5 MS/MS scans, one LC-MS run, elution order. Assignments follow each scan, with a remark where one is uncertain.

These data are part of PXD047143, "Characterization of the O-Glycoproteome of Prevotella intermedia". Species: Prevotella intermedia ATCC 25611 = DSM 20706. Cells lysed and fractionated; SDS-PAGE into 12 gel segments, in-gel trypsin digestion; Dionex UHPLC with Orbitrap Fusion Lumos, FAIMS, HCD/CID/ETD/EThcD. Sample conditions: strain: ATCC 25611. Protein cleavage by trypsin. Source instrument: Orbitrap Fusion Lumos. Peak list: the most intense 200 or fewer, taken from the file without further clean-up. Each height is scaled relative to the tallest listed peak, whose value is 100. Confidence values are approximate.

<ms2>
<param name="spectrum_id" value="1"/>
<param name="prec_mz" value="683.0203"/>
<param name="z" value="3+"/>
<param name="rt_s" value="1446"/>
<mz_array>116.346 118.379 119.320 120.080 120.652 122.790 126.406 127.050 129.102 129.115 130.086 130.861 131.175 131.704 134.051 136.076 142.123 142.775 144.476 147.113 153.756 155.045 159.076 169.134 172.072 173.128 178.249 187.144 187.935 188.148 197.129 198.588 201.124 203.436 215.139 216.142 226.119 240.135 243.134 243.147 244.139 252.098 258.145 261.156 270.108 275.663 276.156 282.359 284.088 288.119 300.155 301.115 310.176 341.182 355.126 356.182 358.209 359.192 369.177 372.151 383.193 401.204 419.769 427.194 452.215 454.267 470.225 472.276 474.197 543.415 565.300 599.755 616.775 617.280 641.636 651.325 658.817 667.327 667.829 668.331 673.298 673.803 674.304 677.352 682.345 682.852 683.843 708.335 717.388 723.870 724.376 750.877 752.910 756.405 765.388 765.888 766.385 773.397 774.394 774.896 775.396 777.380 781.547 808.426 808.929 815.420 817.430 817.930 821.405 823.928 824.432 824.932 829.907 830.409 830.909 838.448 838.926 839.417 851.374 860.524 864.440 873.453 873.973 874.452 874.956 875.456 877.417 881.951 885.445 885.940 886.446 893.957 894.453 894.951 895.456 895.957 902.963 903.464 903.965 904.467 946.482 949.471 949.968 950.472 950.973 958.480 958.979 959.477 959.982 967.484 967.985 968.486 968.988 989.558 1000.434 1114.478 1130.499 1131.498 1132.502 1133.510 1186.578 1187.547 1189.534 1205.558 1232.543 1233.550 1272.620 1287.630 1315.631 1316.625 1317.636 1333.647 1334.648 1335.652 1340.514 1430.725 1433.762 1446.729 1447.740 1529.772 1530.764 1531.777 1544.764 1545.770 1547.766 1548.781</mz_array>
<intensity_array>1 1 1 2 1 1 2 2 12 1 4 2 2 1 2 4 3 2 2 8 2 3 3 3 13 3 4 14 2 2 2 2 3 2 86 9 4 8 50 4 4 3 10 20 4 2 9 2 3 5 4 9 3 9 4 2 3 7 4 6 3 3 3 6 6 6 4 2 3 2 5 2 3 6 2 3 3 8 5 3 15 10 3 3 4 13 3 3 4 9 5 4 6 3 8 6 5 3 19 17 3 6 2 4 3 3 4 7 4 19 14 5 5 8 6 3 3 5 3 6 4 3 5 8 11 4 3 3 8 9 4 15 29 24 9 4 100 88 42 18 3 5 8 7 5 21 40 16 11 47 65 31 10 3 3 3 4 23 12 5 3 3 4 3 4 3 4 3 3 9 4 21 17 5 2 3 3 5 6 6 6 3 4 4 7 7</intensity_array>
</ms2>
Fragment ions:
129.10,y1-H2O
130.09,y1-NH3
136.08,imm(Y)
147.11,y1
159.08,int(GT)
172.07,int(GN)
173.13,int(TV-CO)
201.12,int(TV)
215.14,a2
216.14,a2 M+1
243.13,b2
243.15,int(KN)
244.14,b2 M+1
258.15,y2-H2O
270.11,int(EGT-H2O)
276.16,y2
288.12,int(EGT)
300.16,b3
301.12,int(GNE)
359.19,int(GTVT)
372.15,int(GNEA)
383.19,b4-H2O
401.20,b4
658.82,y11-NH3^2+
667.33,y11^2+
667.83,y11^2+ M+1
668.33,y11^2+ M+2
723.87,y12^2+
724.38,y12^2+ M+1
765.39,y13-H2O^2+
765.89,y13-H2O^2+ M+1
766.39,y13-H2O^2+ M+2
774.39,y13^2+
774.90,y13^2+ M+1
775.40,y13^2+ M+2
815.42,y14-NH3^2+
823.93,y14^2+
824.43,y14^2+ M+1
824.93,y14^2+ M+2
874.45,y15^2+
874.96,y15^2+ M+1
875.46,y15^2+ M+2
893.96,y16-H2O^2+
894.45,y16-NH3^2+
894.95,y16-NH3^2+ M+1
895.46,y16-NH3^2+ M+2
895.96,y16-NH3^2+ M+3
902.96,y16^2+
903.46,y16^2+ M+1
903.97,y16^2+ M+2
904.47,y16^2+ M+3
958.48,y17-H2O^2+
958.98,y17-NH3^2+
959.48,y17-NH3^2+ M+1
959.98,y17-NH3^2+ M+2
967.48,y17^2+
967.99,y17^2+ M+1
968.49,y17^2+ M+2
968.99,y17^2+ M+3
1187.55,y10-H2O
1205.56,y10
1315.63,y11-H2O
1316.63,y11-NH3
1317.64,y11-NH3 M+1
1333.65,y11
1334.65,y11 M+1
1335.65,y11 M+2
1446.73,y12
1447.74,y12 M+1
1529.77,y13-H2O
1530.76,y13-H2O M+1
1531.78,y13-H2O M+2
Assignment: IEGTVTIKNKGNEAYH[Oxidation]EK, probability 65%

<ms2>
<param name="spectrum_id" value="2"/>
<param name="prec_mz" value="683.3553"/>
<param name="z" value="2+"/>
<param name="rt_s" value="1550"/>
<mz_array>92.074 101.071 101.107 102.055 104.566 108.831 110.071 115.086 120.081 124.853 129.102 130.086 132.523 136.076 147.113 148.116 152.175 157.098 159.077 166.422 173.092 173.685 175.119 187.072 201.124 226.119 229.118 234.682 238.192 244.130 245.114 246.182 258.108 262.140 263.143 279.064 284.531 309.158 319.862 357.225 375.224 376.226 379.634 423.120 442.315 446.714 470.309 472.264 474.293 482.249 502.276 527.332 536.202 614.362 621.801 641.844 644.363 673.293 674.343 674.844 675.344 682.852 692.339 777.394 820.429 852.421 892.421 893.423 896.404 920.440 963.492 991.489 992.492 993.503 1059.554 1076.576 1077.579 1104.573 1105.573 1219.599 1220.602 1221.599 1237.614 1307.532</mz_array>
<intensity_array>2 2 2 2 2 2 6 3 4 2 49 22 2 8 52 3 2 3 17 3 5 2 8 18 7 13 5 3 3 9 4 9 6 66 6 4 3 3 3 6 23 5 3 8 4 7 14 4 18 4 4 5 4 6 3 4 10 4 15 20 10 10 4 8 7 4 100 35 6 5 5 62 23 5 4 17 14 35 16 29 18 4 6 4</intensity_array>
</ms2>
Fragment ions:
101.11,imm(K)
129.10,y1-H2O
130.09,y1-NH3
147.11,y1
148.12,y1 M+1
201.12,int(TV)
229.12,int(ID)
244.13,y2-H2O
245.11,y2-NH3
262.14,y2
263.14,y2 M+1
279.06,int(M[Dioxidation]D)
357.23,b3
375.22,y3
376.23,y3 M+1
423.12,int(GSM[Dioxidation]D)
442.32,a4
446.71,b8^2+
470.31,b4
474.29,y4
527.33,b5
614.36,b6
674.84,p-NH3^2+
675.34,p-NH3^2+ M+1
777.39,b7
892.42,b8
893.42,b8 M+1
896.40,y8
963.49,a9
991.49,b9
992.49,b9 M+1
993.50,b9 M+2
1076.58,a10
1077.58,a10 M+1
1104.57,b10
1105.57,b10 M+1
1219.60,b11
1220.60,b11 M+1
1221.60,b11 M+2
Assignment: RTVIGSM[Dioxidation]DVIDK, probability 90%
PTMs: dioxidation on M7 | Calculated mass: 1364.6970 Da | Mass error: -0.7 ppm

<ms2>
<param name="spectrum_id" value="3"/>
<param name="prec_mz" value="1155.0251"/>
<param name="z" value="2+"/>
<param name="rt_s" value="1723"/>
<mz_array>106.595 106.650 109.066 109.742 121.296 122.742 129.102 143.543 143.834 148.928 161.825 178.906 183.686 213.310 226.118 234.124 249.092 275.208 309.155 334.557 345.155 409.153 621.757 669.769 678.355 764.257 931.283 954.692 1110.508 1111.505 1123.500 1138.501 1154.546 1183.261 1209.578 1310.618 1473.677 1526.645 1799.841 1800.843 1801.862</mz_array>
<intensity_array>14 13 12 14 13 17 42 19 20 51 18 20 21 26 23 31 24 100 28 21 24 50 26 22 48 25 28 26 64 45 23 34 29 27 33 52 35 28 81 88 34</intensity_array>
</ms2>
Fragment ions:
129.10,y1-H2O
226.12,int(PQ)
234.12,a2
249.09,int(M[Oxidation]T)
275.21,y2
345.16,b3-CH4SO
409.15,b3
678.36,y5
1110.51,y9
1111.51,y9 M+1
1209.58,y10
1310.62,y11
1473.68,y12
1799.84,y15
1800.84,y15 M+1
Assignment: NFM[Oxidation]TPQTYTVTSEDGQW[Dioxidation]KK, probability 40%

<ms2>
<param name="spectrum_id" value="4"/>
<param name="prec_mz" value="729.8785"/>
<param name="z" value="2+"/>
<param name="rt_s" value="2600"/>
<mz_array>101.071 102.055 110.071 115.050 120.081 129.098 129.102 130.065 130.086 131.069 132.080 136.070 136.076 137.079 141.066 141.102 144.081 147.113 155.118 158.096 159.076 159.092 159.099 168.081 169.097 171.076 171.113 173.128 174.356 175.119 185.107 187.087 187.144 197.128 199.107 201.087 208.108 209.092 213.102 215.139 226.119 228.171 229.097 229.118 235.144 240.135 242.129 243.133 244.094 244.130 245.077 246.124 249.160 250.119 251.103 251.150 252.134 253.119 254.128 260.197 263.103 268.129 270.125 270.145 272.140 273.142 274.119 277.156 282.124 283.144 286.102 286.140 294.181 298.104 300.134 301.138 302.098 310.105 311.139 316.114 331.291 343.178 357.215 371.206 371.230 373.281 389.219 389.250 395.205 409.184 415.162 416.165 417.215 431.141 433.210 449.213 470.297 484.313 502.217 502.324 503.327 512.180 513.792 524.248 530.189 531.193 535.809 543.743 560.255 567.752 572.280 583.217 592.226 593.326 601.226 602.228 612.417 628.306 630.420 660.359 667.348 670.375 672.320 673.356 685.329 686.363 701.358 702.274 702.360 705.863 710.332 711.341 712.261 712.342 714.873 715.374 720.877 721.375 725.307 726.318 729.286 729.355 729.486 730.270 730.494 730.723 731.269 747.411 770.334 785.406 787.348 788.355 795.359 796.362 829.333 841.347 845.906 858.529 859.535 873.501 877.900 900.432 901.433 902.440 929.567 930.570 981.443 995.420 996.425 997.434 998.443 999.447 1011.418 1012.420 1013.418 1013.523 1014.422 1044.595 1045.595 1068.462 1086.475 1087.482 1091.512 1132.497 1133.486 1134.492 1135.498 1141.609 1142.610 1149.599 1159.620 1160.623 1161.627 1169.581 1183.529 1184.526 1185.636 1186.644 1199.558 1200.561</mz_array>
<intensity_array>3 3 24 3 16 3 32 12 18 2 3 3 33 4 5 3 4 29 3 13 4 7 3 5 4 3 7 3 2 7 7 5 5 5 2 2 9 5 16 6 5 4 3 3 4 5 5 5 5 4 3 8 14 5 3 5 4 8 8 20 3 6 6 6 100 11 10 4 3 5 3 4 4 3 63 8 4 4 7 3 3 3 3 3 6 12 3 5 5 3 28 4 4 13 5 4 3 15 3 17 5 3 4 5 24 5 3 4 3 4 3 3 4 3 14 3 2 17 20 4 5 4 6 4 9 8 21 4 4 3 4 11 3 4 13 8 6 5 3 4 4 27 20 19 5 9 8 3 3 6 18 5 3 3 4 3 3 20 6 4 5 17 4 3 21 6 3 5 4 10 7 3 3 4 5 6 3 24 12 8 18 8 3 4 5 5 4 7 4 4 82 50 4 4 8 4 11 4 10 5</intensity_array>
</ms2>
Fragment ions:
102.06,imm(E)
129.10,y1-H2O
130.09,y1-NH3
147.11,y1
159.09,imm(W)
201.09,int(AE)
215.14,int(EI-CO)
228.17,int(VK)
229.12,int(EV)
243.13,int(EI)
260.20,y2
272.14,a2
273.14,a2 M+1
282.12,b2-H2O
298.10,int(DAE-H2O)
300.13,b2
301.14,b2 M+1
302.10,int(DDA)
316.11,int(DAE)
357.22,int(EVK)
371.23,int(KEI)
373.28,y3
415.16,b3
416.17,b3 M+1
431.14,int(DDAE)
470.30,int(VKEI)
484.31,y4-H2O
502.32,y4
503.33,y4 M+1
512.18,b4-H2O
513.79,y9-H2O^2+
530.19,b4
531.19,b4 M+1
543.74,b9^2+
583.22,b5-H2O
601.23,b5
602.23,b5 M+1
630.42,y5
673.36,y11^2+
712.26,b6-H2O
720.88,p-H2O^2+
721.38,p-H2O^2+ M+1
829.33,b7
858.53,y7
859.54,y7 M+1
929.57,y8
930.57,y8 M+1
1044.60,y9
1045.60,y9 M+1
1068.46,b9-H2O
1086.48,b9
1087.48,b9 M+1
1141.61,y10-H2O
1142.61,y10-H2O M+1
1159.62,y10
1160.62,y10 M+1
1161.63,y10 M+2
1199.56,b10
1200.56,b10 M+1
Assignment: [Delta:H(2)C(2)]-SWDDAEVKEILK, probability 30%

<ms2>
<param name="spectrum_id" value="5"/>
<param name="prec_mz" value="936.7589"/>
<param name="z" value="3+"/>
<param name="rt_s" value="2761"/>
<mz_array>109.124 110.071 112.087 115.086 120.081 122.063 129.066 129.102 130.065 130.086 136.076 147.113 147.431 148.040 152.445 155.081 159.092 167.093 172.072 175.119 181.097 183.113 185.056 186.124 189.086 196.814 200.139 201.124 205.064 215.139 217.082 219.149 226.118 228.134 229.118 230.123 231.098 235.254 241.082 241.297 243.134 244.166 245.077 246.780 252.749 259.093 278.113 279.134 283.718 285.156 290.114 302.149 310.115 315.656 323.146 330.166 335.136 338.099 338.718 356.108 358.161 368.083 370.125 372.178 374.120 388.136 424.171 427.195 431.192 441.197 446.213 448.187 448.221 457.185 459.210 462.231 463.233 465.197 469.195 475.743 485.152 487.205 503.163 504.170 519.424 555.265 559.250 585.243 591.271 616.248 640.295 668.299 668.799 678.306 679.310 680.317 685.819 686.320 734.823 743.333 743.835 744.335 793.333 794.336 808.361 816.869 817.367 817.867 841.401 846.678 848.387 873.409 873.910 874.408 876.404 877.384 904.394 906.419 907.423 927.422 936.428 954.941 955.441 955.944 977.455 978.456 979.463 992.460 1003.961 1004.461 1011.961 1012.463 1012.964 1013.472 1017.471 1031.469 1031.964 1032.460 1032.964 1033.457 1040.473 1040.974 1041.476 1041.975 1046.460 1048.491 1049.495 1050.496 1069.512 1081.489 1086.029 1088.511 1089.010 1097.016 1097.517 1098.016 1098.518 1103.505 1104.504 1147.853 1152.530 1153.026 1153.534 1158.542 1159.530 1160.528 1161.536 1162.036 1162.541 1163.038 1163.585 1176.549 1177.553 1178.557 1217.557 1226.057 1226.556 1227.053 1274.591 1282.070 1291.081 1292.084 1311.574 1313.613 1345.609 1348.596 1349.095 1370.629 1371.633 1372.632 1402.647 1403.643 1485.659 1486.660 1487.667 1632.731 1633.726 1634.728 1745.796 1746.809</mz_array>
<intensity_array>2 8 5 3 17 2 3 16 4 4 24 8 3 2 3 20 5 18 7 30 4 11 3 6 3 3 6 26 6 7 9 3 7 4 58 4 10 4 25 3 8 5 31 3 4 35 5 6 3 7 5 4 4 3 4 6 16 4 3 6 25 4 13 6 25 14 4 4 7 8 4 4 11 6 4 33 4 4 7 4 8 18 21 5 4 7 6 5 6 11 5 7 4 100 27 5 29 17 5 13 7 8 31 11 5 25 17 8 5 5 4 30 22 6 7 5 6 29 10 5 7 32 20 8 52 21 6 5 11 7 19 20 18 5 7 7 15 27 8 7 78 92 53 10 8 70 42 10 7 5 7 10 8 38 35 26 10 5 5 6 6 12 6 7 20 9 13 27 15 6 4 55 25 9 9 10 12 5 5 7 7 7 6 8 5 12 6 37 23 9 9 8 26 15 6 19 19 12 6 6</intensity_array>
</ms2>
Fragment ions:
110.07,imm(H)
112.09,imm(R-NH3)
120.08,imm(F)
136.08,imm(Y)
172.07,int(GN)
175.12,y1
189.09,int(SE-CO)
201.12,a2
215.14,int(EL-CO)
217.08,int(SE)
229.12,b2
230.12,b2 M+1
231.10,int(TE)
241.08,int(EE-H2O)
243.13,int(EL)
245.08,int(DE)
259.09,int(EE)
278.11,int(NY)
285.16,int(LGN)
310.12,int(DH[Carbamidomethyl])
323.15,int(H[Carbamidomethyl]Q)
330.17,a3
335.14,int(GNY)
356.11,int(DEE-H2O)
358.16,b3
370.13,int(EEE-H2O)
372.18,int(EEL)
374.12,int(DEE)
388.14,int(EEE)
448.22,int(LGNY)
457.19,int(FDH[Carbamidomethyl])
459.21,a4
462.23,y4
463.23,y4 M+1
469.20,b4-H2O
487.21,b4
503.16,int(DEEE)
504.17,int(DEEE) M+1
585.24,int(FDH[Carbamidomethyl]Q)
591.27,y5
616.25,b5
678.31,y6
679.31,y6 M+1
680.32,y6 M+2
685.82,y12^2+
686.32,y12^2+ M+1
734.82,y13-NH3^2+
743.33,y13^2+
743.84,y13^2+ M+1
744.34,y13^2+ M+2
793.33,y7
794.34,y7 M+1
816.87,b13^2+
817.37,b13^2+ M+1
817.87,b13^2+ M+2
873.41,y15^2+
873.91,y15^2+ M+1
874.41,y15^2+ M+2
906.42,y8
907.42,y8 M+1
954.94,y16^2+
955.44,y16^2+ M+1
955.94,y16^2+ M+2
977.46,y9
978.46,y9 M+1
979.46,y9 M+2
1011.96,y17^2+
1012.46,y17^2+ M+1
1012.96,y17^2+ M+2
1013.47,y17^2+ M+3
1031.47,y10-NH3
1031.96,y18-NH3^2+
1032.46,y18-NH3^2+ M+1
1032.96,y18-NH3^2+ M+2
1033.46,y18-NH3^2+ M+3
1040.47,y18^2+
1040.97,y18^2+ M+1
1041.48,y18^2+ M+2
1041.98,y18^2+ M+3
1048.49,y10
1049.50,y10 M+1
1050.50,y10 M+2
1088.51,y19-NH3^2+
1089.01,y19-NH3^2+ M+1
1097.02,y19^2+
1097.52,y19^2+ M+1
1098.02,y19^2+ M+2
1098.52,y19^2+ M+3
1152.53,y20-H2O^2+
1153.03,y20-NH3^2+
1153.53,y20-NH3^2+ M+1
1158.54,b10-H2O
1161.54,y20^2+
1162.04,y20^2+ M+1
1162.54,y20^2+ M+2
1163.04,y20^2+ M+3
1176.55,b10
1177.55,b10 M+1
1178.56,b10 M+2
1226.06,y21^2+
1226.56,y21^2+ M+1
1227.05,y21^2+ M+2
1282.07,y22-NH3^2+
1370.63,y12
1371.63,y12 M+1
1372.63,y12 M+2
1485.66,y13
1486.66,y13 M+1
1487.67,y13 M+2
1632.73,b13
1633.73,b13 M+1
1634.73,b13 M+2
1745.80,y15
1746.81,y15 M+1
Assignment: LDEEELGNYLFDH[Carbamidomethyl]QAALDSEGTER, probability 75%